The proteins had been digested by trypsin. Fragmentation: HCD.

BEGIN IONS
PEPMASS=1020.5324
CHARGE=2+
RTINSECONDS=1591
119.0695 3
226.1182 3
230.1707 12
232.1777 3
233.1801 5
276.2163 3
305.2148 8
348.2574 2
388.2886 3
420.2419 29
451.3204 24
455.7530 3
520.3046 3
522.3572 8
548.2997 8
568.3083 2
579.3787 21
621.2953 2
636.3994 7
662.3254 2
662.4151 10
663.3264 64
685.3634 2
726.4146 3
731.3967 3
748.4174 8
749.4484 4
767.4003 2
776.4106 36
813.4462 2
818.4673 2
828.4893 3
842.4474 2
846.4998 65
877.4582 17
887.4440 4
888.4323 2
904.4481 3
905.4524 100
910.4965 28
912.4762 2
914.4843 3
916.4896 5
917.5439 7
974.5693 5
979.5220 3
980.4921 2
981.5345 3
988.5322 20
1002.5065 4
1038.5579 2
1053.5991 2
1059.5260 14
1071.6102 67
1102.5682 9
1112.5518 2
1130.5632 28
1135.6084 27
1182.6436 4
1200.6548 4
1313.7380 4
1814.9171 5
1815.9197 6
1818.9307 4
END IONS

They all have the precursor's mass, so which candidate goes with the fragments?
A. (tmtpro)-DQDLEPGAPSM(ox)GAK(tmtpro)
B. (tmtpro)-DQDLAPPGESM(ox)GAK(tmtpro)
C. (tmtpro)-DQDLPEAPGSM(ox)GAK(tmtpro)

Option A.

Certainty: near certain
Explained peaks: 226.1182 is PGA internal, 305.2148 is cleaved tag, 420.2419 is b1, 451.3204 is y1, 520.3046 is a2, 522.3572 is y2, 548.2997 is b2, 568.3083 is y9++, 579.3787 is y3, 662.4151 is y4-CH4SO, 663.3264 is b3, 726.4146 is y4, 748.4174 is a4, 749.4484 is y5-CH4SO, 776.4106 is b4, 813.4462 is y5, 846.4998 is y6-CH4SO, 877.4582 is a5, 887.4440 is b5-H2O, 888.4323 is b5-NH3, 905.4524 is b5, 910.4965 is y6, 981.5345 is y7, 988.5322 is p-CH4SO++, 1002.5065 is b6, 1038.5579 is y8, 1059.5260 is b7, 1071.6102 is y9-CH4SO, 1102.5682 is a8, 1112.5518 is b8-H2O, 1130.5632 is b8, 1135.6084 is y9, 1200.6548 is y10-CH4SO, 1313.7380 is y11-CH4SO